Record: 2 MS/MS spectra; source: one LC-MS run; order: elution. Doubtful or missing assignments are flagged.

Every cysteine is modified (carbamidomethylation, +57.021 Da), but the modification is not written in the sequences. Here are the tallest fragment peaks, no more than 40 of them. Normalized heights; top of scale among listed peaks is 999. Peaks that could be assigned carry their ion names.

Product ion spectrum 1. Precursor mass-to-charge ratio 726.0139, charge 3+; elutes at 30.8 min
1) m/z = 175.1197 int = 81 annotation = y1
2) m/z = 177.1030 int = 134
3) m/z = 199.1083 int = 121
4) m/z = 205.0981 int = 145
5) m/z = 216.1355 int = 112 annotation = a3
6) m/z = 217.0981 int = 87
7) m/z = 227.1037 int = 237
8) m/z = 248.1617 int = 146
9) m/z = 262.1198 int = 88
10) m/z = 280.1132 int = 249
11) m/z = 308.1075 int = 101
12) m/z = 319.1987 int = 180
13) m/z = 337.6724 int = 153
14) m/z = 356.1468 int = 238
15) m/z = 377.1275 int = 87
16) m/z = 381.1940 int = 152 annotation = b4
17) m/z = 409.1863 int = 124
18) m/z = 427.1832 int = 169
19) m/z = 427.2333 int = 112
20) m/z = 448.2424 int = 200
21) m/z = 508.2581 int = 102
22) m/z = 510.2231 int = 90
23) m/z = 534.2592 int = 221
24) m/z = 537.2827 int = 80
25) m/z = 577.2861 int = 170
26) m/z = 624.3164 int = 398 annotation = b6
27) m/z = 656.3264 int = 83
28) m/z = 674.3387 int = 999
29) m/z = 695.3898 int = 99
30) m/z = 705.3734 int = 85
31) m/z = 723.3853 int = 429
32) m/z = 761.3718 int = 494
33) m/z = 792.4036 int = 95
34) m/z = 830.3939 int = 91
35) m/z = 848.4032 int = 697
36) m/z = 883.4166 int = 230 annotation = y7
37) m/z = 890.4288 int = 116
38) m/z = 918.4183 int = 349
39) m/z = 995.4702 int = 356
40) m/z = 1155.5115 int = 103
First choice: GVSHSRPNTEDISLCYANR (confidence 0.45); other (confidence 0.55)

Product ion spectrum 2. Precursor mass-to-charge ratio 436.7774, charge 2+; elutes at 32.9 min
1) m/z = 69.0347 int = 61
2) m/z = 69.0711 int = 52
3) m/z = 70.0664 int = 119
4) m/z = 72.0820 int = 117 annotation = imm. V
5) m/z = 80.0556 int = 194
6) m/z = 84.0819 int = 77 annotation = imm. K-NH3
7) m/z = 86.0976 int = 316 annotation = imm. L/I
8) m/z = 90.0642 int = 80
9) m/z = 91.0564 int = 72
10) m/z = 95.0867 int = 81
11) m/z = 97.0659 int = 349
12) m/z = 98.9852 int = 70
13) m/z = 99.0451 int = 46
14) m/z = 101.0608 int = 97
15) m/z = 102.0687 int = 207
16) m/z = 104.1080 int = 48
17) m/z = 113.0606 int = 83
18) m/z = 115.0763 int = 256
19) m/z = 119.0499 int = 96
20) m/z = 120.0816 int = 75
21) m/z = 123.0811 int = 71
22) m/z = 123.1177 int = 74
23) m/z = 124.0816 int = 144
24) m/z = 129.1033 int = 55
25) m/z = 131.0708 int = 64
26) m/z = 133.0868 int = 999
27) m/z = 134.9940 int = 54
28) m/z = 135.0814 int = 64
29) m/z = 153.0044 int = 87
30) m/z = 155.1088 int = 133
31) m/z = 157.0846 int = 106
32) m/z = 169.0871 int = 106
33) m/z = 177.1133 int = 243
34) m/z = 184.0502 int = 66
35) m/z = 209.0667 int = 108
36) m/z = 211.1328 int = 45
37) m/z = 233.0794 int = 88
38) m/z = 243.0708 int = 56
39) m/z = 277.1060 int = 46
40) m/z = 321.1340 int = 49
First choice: KNRVSIR (confidence 0.40); other (confidence 0.60)

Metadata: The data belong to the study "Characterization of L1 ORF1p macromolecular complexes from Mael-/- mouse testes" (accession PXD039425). The sample derives from Mus musculus. Sample conditions: strain: C57BL/6; material: testis extract; genotype: Mael knockout; time: 3 months of age; treatment: anti-ORF1p immunoprecipitation; rnase treatment: none. Enzyme used for proteolysis: trypsin. MS instrument: Q Exactive | fragmentation: HCD.